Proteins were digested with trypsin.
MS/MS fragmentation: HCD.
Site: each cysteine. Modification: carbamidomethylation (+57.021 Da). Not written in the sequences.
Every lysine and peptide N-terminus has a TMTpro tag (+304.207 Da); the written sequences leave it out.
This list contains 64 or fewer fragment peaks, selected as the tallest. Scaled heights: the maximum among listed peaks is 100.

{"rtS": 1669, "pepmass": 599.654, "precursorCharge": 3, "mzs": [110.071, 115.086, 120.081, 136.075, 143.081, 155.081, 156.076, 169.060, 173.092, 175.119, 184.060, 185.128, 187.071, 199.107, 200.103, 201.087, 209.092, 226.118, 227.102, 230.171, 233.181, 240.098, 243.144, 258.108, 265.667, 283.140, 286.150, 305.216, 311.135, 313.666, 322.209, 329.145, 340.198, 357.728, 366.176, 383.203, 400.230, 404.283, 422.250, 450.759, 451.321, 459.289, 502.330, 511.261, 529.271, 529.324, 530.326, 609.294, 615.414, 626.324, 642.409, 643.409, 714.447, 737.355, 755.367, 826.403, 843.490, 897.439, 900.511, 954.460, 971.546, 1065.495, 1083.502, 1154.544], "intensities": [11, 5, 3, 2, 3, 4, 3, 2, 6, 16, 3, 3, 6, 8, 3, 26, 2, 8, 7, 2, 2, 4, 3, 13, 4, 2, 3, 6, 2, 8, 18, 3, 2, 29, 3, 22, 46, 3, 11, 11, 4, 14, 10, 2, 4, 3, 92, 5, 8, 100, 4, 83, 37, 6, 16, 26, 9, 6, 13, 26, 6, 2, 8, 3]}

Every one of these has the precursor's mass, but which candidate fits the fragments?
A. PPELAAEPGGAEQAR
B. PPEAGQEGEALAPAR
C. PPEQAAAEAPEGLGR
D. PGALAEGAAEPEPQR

(D)

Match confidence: 99%
What each peak is: int(AA-CO) 115.086, int(AA) 143.081, int(EG-H2O) 169.060, int(AE-CO) 173.092, y1 175.119, int(AL) 185.128, int(EG) 187.071, int(EP-CO) 199.107, int(GAA) 200.103, int(AE) 201.087, int(EP-H2O) 209.092, int(PQ) 226.118, int(EP) 227.102, int(AEG-H2O) 240.098, int(AEG) 258.108, y2-NH3 286.150, tag ion 305.216, y5^2 313.666, int(AEGA) 329.145, y3-NH3 383.203, y3 400.230, b2 459.289, a3 502.330, y4-H2O 511.261, y4 529.271, b3 530.326, y5-NH3 609.294, a4 615.414, y5 626.324, b4 643.409, b5 714.447, y6-H2O 737.355, y6 755.367, y7 826.403, b6 843.490, y8 897.439, b7 900.511, y9 954.460, b8 971.546, y10-H2O 1065.495, y10 1083.502, y11 1154.544